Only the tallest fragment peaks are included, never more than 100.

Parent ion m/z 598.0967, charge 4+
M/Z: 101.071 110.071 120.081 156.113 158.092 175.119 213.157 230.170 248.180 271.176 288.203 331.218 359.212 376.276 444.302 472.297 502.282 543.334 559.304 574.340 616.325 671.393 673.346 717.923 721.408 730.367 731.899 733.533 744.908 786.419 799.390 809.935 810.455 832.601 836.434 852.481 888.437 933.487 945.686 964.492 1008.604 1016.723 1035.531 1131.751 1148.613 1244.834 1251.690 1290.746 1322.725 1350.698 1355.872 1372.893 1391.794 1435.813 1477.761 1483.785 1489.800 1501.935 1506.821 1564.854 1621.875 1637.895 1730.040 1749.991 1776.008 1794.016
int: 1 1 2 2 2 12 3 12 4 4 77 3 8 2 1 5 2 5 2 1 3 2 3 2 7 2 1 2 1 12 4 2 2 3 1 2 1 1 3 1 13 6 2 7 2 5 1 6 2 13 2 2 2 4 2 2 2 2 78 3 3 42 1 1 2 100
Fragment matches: 376.276: y1; 733.533: y2; 832.601: y3; 945.686: y4; 1016.723: y5; 1131.751: y6; 1244.834: y7; 1372.893: y8; 1501.935: y9; 502.282: b4; 559.304: b5; 616.325: b6; 673.346: b7; 730.367: b8; 888.437: b10; 1355.872: y8-17; 799.390: b9-18; 101.071: Imm-Q; 230.170: cleaved tag
Peptide call: (tmt)-GSGAGGGGSAEQLDALVK(tmt)K(tmt)
Estimated probability: 0.90
Other possibilities: none in contention
Chemical formula: C94[13C]12H180N25[15N]3O33; Calculated monoisotopic mass: 2388.3581 Da; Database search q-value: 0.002; Taxon: Homo sapiens; Order not fixed by the main ion series: G1-A4, S9-A10

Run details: Sample species: Homo sapiens. Sample conditions: material: esophageal biopsy; multiplexed: Barrett's esophagus, paired adjacent normal and non-Barrett's control biopsies. The protein sample was treated with trypsin for digestion. Acquisition was done on Q Exactive HF-X. Fragment peaks have been charge-reduced to 1+ wherever their charge could be determined.